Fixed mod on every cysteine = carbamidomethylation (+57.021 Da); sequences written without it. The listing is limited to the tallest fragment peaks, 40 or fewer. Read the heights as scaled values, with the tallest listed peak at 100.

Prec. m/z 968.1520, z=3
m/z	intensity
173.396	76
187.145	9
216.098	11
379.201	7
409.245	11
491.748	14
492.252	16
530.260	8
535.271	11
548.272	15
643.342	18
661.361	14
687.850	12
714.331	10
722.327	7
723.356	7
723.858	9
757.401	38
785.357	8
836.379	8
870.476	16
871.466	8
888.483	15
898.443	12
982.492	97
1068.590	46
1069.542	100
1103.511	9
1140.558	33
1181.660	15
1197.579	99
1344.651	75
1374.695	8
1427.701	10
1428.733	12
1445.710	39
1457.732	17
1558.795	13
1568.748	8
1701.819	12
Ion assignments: {"409.245": "y3 +YVK", "982.492": "y8", "491.748": "y8^2", "1140.558": "y10 +AS", "1197.579": "y11 +G", "1344.651": "y12 +F", "1457.732": "y13 +L", "548.272": "b5", "661.361": "b6 +L", "888.483": "b9 +GGL", "1445.710": "b14", "1558.795": "b15 +L", "530.260": "b5-18", "643.342": "b6-18", "870.476": "b9-18", "871.466": "b9-17", "1427.701": "b14-18", "187.145": "a2", "216.098": "internal GAS", "492.252": "y8^2 iso1"}
Call: TLN(+0.98)AFLGGLWQDGALFGASPEEAFYVK (fair)
Precursor neutral mass: 2901.434 Da

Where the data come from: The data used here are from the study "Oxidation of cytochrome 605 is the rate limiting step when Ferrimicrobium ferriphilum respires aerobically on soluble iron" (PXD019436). This sample is of Ferrimicrobium acidiphilum DSM 19497 origin. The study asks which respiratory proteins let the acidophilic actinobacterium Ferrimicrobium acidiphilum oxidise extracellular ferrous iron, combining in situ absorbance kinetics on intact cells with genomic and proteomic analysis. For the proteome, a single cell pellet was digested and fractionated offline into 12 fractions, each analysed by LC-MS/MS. The sample: run type: fraction series; strain: DSM 19497; material: cells; fraction: basic reverse phase fraction 05. Digestion of the proteins employed trypsin. Mass spectrometer Orbitrap Fusion, fragmentation HCD.